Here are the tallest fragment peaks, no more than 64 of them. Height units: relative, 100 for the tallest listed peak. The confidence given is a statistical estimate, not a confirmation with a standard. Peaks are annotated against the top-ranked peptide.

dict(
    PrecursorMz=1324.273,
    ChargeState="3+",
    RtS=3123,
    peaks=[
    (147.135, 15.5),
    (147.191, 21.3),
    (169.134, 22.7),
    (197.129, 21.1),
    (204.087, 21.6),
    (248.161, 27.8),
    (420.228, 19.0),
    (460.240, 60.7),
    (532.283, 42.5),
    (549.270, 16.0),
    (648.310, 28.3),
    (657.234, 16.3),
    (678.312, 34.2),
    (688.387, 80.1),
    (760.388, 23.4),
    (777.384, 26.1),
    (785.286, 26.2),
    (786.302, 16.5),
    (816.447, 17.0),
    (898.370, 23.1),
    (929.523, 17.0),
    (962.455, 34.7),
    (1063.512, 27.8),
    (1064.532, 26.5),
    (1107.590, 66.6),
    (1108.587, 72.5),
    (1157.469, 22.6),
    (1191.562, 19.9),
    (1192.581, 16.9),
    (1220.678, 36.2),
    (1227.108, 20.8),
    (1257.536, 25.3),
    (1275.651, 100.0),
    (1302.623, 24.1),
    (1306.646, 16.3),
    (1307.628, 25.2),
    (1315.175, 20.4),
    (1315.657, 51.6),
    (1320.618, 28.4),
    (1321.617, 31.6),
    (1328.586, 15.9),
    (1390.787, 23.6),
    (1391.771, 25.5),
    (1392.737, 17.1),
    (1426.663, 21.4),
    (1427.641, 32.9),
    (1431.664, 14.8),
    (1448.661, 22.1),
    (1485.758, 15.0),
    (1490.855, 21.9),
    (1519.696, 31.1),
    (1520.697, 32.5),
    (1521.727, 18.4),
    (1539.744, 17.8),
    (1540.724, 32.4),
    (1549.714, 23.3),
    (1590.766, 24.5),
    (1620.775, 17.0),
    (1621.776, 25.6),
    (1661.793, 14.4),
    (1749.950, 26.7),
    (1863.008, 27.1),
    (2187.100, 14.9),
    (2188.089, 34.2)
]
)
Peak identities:
420.228 → y3
549.270 → y4
678.312 → y5
777.384 → y6
962.455 → y8
1063.512 → y9
1191.562 → y10
1192.581 → b10
1302.623 → y11-H2O
1307.628 → b11
1320.618 → y11
1321.617 → y11 isotope
1431.664 → y12-NH3
1448.661 → y12
1519.696 → y13
1520.697 → y13 isotope
1549.714 → b13
1590.766 → y14
1620.775 → b14
1621.776 → b14 isotope
1661.793 → y15
Possible peptides:
1) LDPQLQLHC(cam)SDEIASLC(cam)AEEAAAQEQTGQVEEC(cam)LK - 90%
Modifications: carbamidomethylation on C9, carbamidomethylation on C17 and carbamidomethylation on C33; Molecular formula: C163H264N46O63S3; Theoretical neutral mass: 3969.8030 Da; Share of listed intensity explained: 28%; Bond coverage: 16 of 34; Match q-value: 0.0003; Residues the ladder does not order: L1-S10, E12-I13, S15-E20, G28-Q29, C33-K35

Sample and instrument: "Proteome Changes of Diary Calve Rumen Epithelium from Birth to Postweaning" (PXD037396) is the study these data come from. The sample under study is from Bos taurus. The sample: strain: Holstein; material: rumen epithelium. Cleavage enzyme: trypsin. Instrument and fragmentation method: Q Exactive HF, HCD.